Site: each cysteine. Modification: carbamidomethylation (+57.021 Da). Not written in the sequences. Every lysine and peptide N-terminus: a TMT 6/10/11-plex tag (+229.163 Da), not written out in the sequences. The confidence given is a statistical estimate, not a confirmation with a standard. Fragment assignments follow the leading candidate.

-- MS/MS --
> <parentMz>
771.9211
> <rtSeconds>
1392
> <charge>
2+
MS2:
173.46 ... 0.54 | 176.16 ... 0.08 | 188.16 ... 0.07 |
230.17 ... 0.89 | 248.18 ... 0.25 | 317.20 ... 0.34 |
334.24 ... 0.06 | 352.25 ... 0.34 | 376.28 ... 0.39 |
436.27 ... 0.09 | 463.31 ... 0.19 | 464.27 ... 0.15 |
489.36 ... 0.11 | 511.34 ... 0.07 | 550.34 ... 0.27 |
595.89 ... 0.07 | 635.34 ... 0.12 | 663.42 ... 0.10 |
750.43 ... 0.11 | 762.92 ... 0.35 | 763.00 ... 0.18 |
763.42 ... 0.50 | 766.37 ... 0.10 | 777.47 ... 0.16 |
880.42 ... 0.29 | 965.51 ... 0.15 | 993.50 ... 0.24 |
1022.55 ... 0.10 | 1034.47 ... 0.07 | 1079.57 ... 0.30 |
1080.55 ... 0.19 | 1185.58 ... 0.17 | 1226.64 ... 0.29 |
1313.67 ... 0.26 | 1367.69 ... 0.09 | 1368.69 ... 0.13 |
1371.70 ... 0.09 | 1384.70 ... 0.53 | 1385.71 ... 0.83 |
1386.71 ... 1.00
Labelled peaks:
- whole tag, 230.17
- b(1), 317.20
- y(1), 376.28
- a(2), 436.27
- y(2), 463.31
- b(2), 464.27
- y(3), 550.34
- b(5), 635.34
- y(4), 663.42
- prec-H2O^2, 762.92
- prec-H2O^2 M+1, 763.42
- b(6), 766.37
- y(5), 777.47
- b(7), 880.42
- a(8), 965.51
- b(8), 993.50
- y(8), 1022.55
- y(9), 1079.57
- y(10), 1226.64
Top candidate: SFGGGMNLSSK 99%
Modified residues: only the fixed ones; Formula: C61[13C]8H113N15[15N]2O20S; Explained intensity: 49%; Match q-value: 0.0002; From protein: Mitochondrial-processing peptidase subunit beta (PMPCB, O75439); Residues: 326-336; Species: Homo sapiens; Observed mass: 1541.828 Da

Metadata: organism=Homo sapiens. Sample details: material: sperm from semen; clinical group: normal. For digestion, trypsin was used. The fragmentation method was HCD, and the measurements were made on Orbitrap Fusion.